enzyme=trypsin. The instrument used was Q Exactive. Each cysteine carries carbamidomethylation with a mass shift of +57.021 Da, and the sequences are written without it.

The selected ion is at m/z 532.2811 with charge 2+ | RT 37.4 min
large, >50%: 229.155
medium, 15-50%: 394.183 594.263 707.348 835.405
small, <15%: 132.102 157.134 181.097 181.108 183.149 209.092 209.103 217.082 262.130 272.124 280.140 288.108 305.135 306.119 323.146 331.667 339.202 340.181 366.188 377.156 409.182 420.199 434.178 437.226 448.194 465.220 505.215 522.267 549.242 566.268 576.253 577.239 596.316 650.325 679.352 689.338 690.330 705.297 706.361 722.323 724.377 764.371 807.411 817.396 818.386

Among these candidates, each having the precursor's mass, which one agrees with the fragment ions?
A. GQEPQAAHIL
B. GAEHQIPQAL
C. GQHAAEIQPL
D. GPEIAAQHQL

GQHAAEIQPL, option C. The b and y ion matches total 1 for A, 1 for B, 8 for C and 2 for D.

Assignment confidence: 95%
Labelled peaks: y1 at 132.102, y2 at 229.155, b3 at 323.146, b4 at 394.183, b5 at 465.220, b6 at 594.263, b7 at 707.348, b8 at 835.405, y3-H2O at 339.202, b3-H2O at 305.135, b3-NH3 at 306.119, b4-NH3 at 377.156, b5-NH3 at 448.194, b6-H2O at 576.253, b6-NH3 at 577.239, b7-H2O at 689.338, b8-H2O at 817.396, b8-NH3 at 818.386, a4 at 366.188, a5 at 437.226, a6 at 566.268, a7 at 679.352, a8 at 807.411, int. HA-CO at 181.108, int. HA at 209.103, int. AAE at 272.124, int. HAA at 280.140, int. HAAE at 409.182